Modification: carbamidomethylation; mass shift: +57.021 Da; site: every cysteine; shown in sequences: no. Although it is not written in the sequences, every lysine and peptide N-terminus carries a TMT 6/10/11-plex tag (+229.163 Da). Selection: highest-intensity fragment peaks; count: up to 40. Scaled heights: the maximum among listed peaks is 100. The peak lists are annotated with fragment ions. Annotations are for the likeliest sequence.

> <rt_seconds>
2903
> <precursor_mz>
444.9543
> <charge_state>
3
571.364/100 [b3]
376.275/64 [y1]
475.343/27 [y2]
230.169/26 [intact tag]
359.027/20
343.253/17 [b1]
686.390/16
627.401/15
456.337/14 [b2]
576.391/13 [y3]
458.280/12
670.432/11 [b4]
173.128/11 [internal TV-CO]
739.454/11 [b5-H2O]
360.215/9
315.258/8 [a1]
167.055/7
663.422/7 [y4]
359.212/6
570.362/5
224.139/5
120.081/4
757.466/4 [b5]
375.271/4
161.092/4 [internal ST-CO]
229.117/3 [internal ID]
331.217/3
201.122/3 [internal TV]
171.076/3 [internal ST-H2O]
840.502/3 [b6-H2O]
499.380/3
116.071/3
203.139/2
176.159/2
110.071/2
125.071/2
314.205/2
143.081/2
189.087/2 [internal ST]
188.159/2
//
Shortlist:
  IIDVSTVK 99%
Mods: only the fixed ones
Elemental formula: C55[13C]8H111N11[15N]2O17
Calculated monoisotopic mass: 1331.8430 Da
Error: -1.4 ppm
Intensity explained: 72%
Bond coverage: 7 of 7
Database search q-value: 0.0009
From protein: Oligoribonuclease, mitochondrial (REXO2, Q9Y3B8)
Residues: 166-173
Organism: Homo sapiens
Order taken from the database: none

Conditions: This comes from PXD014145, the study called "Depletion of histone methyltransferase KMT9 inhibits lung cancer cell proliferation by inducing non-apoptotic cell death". Sample source (organism): Homo sapiens. Sample details: strain: A549; material: cells; time: 3 days after transfection; medium: DMEM with 10% fetal calf serum; mixed conditions: siControl and siKMT9alpha knock-down, 4 replicates each. Digest: trypsin. The mass spectrometer used was Q Exactive, with HCD as the fragmentation method.